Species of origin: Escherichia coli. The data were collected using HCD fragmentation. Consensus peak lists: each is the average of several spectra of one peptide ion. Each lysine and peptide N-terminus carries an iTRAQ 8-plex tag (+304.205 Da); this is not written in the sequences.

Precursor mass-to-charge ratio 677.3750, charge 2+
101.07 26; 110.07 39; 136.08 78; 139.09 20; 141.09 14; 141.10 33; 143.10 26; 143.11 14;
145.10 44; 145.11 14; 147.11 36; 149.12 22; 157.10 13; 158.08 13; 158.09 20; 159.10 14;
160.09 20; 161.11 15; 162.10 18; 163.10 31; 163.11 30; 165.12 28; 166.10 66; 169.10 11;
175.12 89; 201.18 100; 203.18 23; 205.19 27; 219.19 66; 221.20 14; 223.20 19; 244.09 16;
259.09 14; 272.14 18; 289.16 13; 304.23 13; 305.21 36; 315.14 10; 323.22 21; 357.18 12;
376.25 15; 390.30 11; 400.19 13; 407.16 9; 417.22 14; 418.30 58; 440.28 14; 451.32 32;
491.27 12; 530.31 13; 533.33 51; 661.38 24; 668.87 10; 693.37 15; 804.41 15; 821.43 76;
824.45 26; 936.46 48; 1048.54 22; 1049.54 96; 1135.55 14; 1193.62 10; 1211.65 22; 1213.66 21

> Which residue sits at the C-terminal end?
Arginine, written R.

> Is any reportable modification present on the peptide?
No modification to report.

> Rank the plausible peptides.
LDQYIQNR
Match probability: 99%

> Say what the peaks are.
* 101.07 = imm. Q
* 136.08 = imm. Y
* 158.09 = y1-NH3
* 175.12 = y1
* 272.14 = y2-NH3
* 289.16 = y2
* 305.21 = whole tag
* 390.30 = a1
* 400.19 = y3-NH3
* 407.16 = int. DQY
* 417.22 = y3
* 418.30 = b1
* 530.31 = y4
* 533.33 = b2
* 661.38 = b3
* 668.87 = prec-NH3++
* 693.37 = y5
* 804.41 = y6-NH3
* 821.43 = y6
* 824.45 = b4
* 936.46 = y7

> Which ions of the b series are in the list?
b1, b2, b3 and b4.

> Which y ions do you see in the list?
y1, y2, y3, y4, y5, y6 and y7.